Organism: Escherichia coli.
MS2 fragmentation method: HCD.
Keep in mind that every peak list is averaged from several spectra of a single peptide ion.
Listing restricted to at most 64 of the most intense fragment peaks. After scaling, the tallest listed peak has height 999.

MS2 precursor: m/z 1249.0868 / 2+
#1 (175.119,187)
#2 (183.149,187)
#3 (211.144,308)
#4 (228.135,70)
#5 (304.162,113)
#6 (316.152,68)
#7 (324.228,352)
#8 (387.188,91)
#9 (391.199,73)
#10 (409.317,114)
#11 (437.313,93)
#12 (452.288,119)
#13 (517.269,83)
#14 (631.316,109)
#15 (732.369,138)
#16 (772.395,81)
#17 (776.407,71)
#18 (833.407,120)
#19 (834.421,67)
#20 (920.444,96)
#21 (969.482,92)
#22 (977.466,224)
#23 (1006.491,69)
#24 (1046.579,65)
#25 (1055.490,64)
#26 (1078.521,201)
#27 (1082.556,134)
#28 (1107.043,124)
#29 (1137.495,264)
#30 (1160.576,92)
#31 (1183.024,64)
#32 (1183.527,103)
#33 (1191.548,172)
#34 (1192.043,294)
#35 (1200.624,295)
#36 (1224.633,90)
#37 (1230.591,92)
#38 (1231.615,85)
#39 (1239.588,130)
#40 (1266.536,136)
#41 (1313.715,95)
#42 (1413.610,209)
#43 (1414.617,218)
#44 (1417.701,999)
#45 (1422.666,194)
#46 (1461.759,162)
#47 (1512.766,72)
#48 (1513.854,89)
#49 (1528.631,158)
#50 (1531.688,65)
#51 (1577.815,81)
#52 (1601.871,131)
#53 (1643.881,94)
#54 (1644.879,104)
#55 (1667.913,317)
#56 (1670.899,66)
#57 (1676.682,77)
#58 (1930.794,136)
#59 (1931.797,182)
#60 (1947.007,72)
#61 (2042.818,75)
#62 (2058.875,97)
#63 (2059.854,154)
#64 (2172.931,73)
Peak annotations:
mz,ion
175.12,y1
304.16,y2
517.27,y4
631.32,y5
732.37,y6
833.41,y7
920.44,y8
977.47,y9
211.14,b2
324.23,b3
437.31,b4
1417.70,b12
183.15,a2
409.32,a4
452.29,internal PLLQ
834.42,y7 iso1
Candidates, best first:
* IPLLQNGT[+42.0106]FDFECGSTTNNVER (near certain)
Modifications: acetylation on T8; Monoisotopic mass: 2496.1591 Da; Backbone bonds with an ion: 12 of 21; Taxon: Escherichia coli